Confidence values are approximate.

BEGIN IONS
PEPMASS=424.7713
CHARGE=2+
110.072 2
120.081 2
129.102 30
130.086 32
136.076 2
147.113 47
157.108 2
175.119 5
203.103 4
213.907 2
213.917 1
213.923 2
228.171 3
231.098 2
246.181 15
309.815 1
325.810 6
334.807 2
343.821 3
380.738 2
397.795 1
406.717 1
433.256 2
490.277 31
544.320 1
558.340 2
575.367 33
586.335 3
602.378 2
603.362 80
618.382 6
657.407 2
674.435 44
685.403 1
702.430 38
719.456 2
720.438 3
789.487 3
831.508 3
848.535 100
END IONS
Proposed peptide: RYIGIVK
Estimated probability: 0.98
Molecular formula: C40H69N11O9
Theoretical neutral mass: 847.5280 Da
Share of listed intensity explained: 88%
Bonds covered: 4 of 6
Source protein: Heterogeneous nuclear ribonucleoprotein F (HNRNPF, P52597)
Protein positions: 218-224
Species: Homo sapiens
Explained peaks:
y1-H2O	129.102
y1-NH3	130.086
Imm-Y	136.076
y1	147.113
y2-H2O	228.171
y2	246.181
b3	433.256
b4	490.277
a5	575.367
b5-NH3	586.335
b5	603.362
a6	674.435
b6-NH3	685.403
b6	702.430
p	848.535

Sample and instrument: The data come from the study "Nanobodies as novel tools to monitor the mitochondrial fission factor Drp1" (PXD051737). Sample source (organism): Homo sapiens. Recorded for this sample: strain: HEK293; material: cell lysate pull-down (bound fraction); extract: nanotrap immunoprecipitation. The digest was prepared with trypsin. Instrument for these spectra: Q Exactive HF. The peak lists were processed by MaxQuant, which moves fragments of known charge to their 1+ m/z.